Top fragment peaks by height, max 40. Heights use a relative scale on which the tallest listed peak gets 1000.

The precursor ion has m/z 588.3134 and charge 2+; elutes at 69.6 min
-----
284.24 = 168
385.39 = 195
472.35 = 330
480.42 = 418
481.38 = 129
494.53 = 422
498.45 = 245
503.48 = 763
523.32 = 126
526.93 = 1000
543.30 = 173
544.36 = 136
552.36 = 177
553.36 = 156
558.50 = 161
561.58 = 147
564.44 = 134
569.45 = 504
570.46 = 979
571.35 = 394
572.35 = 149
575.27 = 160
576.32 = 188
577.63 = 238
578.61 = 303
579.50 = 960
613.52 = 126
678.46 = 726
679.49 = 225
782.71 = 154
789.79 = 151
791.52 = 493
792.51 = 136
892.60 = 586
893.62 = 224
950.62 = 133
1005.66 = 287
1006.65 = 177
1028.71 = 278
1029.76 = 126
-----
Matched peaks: 678.46: y6, 791.52: y7 +I, 892.60: y8 +T, 1005.66: y9 +L, 503.48: y9++, 284.24: b3 +AVL, 385.39: b4 +T, 498.45: b5 +I, 613.52: b6 +D, 1028.71: b10, 480.42: b5-H2O, 579.50: p-H2O++, 481.38: b5-H2O iso1, 679.49: y6 iso1, 792.51: y7 iso1, 893.62: y8 iso1, 1006.65: y9 iso1, 1029.76: b10 iso1
Possible peptides:
#1 AVLTIDEKGTE (prob. 99%)
Modifications: none
Calculated mass: 1174.6081 Da
Bond coverage: 6 of 10
Precursor neutral mass: 1174.612 Da
Peptide ends: one end was not made by the enzyme
Residues the ladder does not order: A1-V2, E7-T10

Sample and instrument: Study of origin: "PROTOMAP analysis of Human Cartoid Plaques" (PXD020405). This one is from Homo sapiens. 100 µg protein extract separated on 10% SDS-PAGE; each lane cut into 22 bands, in-gel trypsin digestion; label-free LC-MS/MS on LTQ or LTQ Orbitrap Velos. Experimental condition: material: carotid atherosclerotic plaque tissue; clinical group: carotid atherosclerosis; method: SDS-PAGE in-gel tryptic digest, label-free LC-MS/MS; fraction: gel band 11. Protease: trypsin. Method used for fragmentation: CID. MS2 resolution: low (0.5 m/z tolerance).